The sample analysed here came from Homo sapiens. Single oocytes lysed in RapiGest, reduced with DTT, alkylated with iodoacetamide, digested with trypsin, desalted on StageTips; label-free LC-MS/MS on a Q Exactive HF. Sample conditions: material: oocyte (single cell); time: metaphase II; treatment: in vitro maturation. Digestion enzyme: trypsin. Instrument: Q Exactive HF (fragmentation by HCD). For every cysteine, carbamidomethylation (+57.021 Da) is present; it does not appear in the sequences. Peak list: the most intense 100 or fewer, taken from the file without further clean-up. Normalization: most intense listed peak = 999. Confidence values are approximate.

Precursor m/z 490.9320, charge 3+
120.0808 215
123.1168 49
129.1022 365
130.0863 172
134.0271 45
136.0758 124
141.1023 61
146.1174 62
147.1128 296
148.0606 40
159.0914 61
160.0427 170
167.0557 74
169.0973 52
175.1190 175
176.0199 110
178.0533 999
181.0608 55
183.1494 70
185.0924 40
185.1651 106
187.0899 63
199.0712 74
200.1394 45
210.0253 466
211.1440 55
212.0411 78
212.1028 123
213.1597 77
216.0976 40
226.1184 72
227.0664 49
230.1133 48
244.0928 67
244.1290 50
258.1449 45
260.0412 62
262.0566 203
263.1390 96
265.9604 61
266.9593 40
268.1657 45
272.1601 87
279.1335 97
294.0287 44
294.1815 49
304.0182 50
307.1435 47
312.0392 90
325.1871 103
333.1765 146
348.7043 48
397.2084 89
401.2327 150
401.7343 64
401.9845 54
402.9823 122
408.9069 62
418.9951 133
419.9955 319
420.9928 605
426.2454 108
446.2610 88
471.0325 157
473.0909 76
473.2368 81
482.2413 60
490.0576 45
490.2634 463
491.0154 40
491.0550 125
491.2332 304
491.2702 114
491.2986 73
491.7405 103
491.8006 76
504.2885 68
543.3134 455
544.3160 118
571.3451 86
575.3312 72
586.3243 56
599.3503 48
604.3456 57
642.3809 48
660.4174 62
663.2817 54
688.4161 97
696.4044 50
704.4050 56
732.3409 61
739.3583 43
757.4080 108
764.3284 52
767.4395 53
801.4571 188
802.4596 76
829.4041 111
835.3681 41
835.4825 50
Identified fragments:
129.1022 → y1-H2O
130.0863 → y1-NH3
147.1128 → y1
226.1184 → b2-H2O
244.1290 → b2
258.1449 → y2-H2O
272.1601 → y5(2+)
333.1765 → y3
446.2610 → y4
473.2368 → b4
543.3134 → y5
544.3160 → y5 iso1
586.3243 → b5
642.3809 → y6
757.4080 → y7
829.4041 → b7
Top candidate: DKTQLQDVPLGEK - almost certain, 99%
PTMs: none | Elemental formula: C63H107N17O23 | Bond coverage: 9 of 12 | From protein: Lysine-specific histone demethylase 2 (KDM1B, Q8NB78) | Species: Homo sapiens | Observed mass: 1469.774 Da | Stretches of unproven order: D1-K2, T3-Q4, G11-E12